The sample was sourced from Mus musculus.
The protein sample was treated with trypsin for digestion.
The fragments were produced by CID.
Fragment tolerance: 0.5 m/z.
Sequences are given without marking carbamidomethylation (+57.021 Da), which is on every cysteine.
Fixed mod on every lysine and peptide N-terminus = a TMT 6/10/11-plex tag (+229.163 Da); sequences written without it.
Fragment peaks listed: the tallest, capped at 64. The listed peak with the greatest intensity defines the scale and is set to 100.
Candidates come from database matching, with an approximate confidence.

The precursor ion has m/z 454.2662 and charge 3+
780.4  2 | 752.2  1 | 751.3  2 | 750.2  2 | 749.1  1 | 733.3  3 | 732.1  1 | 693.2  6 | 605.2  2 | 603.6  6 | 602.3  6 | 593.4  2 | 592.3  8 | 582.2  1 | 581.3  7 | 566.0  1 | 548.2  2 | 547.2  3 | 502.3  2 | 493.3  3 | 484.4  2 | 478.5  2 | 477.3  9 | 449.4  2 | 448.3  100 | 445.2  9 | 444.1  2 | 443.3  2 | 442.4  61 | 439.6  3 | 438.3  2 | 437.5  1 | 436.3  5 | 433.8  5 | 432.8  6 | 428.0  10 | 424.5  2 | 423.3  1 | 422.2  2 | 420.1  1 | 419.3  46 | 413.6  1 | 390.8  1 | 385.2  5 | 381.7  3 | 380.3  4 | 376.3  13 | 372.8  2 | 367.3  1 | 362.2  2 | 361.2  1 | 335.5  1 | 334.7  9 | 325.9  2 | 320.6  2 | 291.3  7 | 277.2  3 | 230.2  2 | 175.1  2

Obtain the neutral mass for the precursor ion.
Taking the proton mass 1.00728 off the m/z and then multiplying by 3 gives 1359.777 Da.

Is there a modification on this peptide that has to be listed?
No, nothing to report.

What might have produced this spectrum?
LTHSTDTK - 99%

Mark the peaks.
b3++ at 291.3, b4++ at 334.7, y1 or b5-H2O++ at 376.3, y5-H2O++ at 381.7, b5++ at 385.2, b6++ at 442.4, p-H2O+++ at 448.3, y2 at 477.3, y2 13C at 478.5, b7++ at 493.3, b3 at 581.3, b3 13C at 582.2, y3 at 592.3, y3 13C at 593.4, y4 at 693.2, y5 at 780.4